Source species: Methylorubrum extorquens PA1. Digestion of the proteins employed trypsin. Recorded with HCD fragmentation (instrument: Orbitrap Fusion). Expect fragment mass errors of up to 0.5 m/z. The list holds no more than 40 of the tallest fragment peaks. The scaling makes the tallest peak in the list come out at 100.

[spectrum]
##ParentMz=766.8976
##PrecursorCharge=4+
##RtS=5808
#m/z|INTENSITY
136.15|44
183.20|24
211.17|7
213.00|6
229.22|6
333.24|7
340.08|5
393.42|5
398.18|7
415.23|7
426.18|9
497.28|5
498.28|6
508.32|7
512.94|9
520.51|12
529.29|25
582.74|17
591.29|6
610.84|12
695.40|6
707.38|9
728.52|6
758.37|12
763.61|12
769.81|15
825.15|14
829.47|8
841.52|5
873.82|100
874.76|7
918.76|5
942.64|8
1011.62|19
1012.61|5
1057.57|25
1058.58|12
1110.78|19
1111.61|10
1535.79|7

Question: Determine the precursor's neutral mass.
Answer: First m/z − 1.00728, then × 4: 3063.561 Da.

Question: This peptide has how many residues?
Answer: It contains 27 residues.

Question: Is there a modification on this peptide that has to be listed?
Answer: No reportable modification.

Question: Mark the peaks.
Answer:
  136.15 Imm-Y
  333.24 y2
  398.18 b4-NH3
  415.23 b4
  512.94 y13+++
  520.51 b10-H2O++
  529.29 b10++
  582.74 y15+++
  591.29 y4
  610.84 b11++
  728.52 y5
  825.15 y14++
  829.47 b8
  841.52 y6
  873.82 y15++
  942.64 b9
  1011.62 y8
  1012.61 y8 M+1
  1057.57 b10
  1058.58 b10 M+1
  1110.78 y9
  1111.61 y9 M+1
  1535.79 y13

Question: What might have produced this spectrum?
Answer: NGDKLATELDYVPLPDNVVGLIHEEWK - almost certain, 99%

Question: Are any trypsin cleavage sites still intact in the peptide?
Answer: 1, C-terminal to K4.

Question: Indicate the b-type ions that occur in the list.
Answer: b4, b8, b9, b10 and b11.

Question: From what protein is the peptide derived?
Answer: Phosphate-binding protein PstS (pstS, A0A2N9AIF1), residues 309 to 335; it is shared, with other genes numbering 1.